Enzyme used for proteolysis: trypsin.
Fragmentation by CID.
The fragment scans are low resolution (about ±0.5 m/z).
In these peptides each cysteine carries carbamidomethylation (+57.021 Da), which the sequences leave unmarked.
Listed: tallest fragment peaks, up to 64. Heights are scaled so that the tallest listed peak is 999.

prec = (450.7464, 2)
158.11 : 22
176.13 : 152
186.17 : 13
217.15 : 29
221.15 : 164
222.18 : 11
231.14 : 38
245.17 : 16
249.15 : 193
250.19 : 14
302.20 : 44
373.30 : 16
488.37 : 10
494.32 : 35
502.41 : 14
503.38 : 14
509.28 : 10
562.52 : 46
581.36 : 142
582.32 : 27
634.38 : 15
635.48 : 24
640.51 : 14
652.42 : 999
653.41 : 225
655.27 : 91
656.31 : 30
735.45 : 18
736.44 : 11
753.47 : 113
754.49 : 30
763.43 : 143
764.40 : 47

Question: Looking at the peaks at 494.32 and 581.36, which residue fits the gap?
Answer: Gap of 87.04 observed, consistent with residue mass 87.03 for serine (S).

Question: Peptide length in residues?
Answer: The peptide has 8 residues.

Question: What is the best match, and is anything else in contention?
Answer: FTASFSIK [99%]

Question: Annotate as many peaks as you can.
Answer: y6 652.42, y6 isotope 653.41, b2 249.15, a2 221.15, y5 581.36, y7 753.47, b3-H2O 302.20, b2-H2O 231.14, y4 494.32, y5 isotope 582.32, y6-NH3 635.48

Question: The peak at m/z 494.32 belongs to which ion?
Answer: The signal at m/z 494.32 corresponds to y4, namely the last 4 residues (FSIK), charge 1+.